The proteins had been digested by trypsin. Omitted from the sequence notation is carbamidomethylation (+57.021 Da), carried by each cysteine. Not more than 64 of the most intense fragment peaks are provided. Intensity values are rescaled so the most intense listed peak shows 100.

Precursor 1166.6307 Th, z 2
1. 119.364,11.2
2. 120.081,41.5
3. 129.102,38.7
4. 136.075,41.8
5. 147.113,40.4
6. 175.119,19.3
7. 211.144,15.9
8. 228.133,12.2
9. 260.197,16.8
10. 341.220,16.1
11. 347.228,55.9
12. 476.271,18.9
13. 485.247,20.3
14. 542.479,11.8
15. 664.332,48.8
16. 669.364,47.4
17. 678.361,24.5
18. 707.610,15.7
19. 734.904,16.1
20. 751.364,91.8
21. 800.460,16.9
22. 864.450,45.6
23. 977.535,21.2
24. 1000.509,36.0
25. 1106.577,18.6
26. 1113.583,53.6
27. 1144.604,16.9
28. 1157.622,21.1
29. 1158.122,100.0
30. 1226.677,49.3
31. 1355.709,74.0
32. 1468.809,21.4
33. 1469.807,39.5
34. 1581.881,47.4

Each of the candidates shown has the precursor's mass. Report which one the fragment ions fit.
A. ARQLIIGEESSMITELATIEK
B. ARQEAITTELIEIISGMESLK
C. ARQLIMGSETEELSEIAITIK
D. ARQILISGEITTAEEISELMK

Selected: B, ARQEAITTELIEIISGMESLK. Matched b and y ions stand at 1 for A, 19 for B, 2 for C and 1 for D.

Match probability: 0.99
Ions assigned: 147.113 [y1 +K] | 260.197 [y2 +L] | 347.228 [y3 +S] | 476.271 [y4 +E] | 664.332 [y6 +GM] | 751.364 [y7 +S] | 864.450 [y8 +I] | 977.535 [y9 +I] | 1106.577 [y10 +E] | 485.247 [b4] | 669.364 [b6 +AI] | 1000.509 [b9 +TTE] | 1113.583 [b10 +L] | 1226.677 [b11 +I] | 1355.709 [b12 +E] | 678.361 [b12^2] | 1468.809 [b13 +I] | 734.904 [b13^2] | 1581.881 [b14 +I] | 129.102 [y1-H2O] | 1157.622 [precursor-H2O^2] | 1158.122 [precursor-NH3^2]